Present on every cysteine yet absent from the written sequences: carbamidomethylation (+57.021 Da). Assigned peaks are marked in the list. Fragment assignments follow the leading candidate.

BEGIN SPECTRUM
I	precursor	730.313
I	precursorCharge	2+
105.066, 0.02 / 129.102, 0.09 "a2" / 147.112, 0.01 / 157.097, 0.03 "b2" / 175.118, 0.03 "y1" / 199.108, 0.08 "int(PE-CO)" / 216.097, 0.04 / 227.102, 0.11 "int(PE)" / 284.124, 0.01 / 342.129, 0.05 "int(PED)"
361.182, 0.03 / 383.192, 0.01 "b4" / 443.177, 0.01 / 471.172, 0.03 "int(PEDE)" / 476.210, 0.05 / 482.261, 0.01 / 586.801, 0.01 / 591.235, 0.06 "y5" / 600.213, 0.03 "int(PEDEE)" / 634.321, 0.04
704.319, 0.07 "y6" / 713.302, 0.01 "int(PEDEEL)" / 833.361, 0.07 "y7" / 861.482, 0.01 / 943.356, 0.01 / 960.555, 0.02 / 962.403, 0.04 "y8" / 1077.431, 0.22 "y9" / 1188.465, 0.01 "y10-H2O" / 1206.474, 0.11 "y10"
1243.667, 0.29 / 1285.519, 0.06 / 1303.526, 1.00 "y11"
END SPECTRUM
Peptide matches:
#1 GVPEDEELEDGDR (near certain)
PTMs: none | Monoisotopic mass: 1458.6110 Da | Matched intensity: 77% | Backbone bonds with an ion: 8 of 12 | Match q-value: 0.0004 | Observed mass: 1458.611 Da | Order not shown by the fragments: G1-V2, E9-D12

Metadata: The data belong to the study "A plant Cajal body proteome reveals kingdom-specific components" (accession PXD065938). The sample analysed here came from Nicotiana benthamiana. Experimental condition: material: leaf nuclear fractions and isolated Cajal bodies; extract: fluorescence-activated sorted nuclei and particles, crosslink reversed; method: label-free, Orbitrap Exploris 480, top20 HCD; pooled peak list. Proteins were subjected to digestion with trypsin. Charge deconvolution was applied to those fragments whose charge was readable.